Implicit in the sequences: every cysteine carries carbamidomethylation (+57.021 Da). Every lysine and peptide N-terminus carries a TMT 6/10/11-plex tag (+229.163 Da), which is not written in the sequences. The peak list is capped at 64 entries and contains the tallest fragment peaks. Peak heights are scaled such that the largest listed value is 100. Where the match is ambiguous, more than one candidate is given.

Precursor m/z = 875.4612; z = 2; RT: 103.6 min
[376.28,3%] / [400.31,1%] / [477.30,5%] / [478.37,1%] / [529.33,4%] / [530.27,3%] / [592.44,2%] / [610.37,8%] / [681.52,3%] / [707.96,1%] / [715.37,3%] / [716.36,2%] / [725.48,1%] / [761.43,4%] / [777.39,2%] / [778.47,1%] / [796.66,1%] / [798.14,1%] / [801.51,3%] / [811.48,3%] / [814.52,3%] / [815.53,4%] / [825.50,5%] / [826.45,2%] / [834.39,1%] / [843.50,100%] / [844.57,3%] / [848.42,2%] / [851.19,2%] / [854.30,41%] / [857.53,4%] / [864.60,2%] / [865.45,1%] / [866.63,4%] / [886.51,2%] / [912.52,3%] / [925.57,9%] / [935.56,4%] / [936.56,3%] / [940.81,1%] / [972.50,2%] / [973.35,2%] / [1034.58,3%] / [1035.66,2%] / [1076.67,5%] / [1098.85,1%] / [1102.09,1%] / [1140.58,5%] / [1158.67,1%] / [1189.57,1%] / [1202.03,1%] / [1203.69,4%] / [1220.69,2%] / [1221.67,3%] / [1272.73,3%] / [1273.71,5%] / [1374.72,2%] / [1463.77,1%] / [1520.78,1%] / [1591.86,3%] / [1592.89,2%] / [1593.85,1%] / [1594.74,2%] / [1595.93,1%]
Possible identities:
1) GM(ox)IYDSLDYAK (confidence 80%)
2) another sequence or form (confidence 20%)
Measured neutral mass: 1748.908 Da
What each peak is: 376.28 [y1] | 529.33 [b3-H2O] | 610.37 [y3] | 725.48 [y4] | 825.50 [b5] | 826.45 [b5 13C] | 866.63 [prec-H2O^2] | 912.52 [b6] | 925.57 [y6] | 1140.58 [b8] | 1203.69 [y8] | 1374.72 [b10]

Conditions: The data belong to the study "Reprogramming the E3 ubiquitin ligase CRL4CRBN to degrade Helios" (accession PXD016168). Material from Homo sapiens was analysed. Conditions of this sample: run type: fraction series; strain: Jurkat; material: cells; health: T-cell acute lymphoblastic leukemia cell line; time: 4 hours; tmt channels: vehicle (DMSO) x3, ALV1 1 µM, ALV2 1 µM; fraction: 24. Digestion protease: trypsin. Measured on Orbitrap Fusion Lumos (CID). Fragment m/z values are accurate only to about 0.5.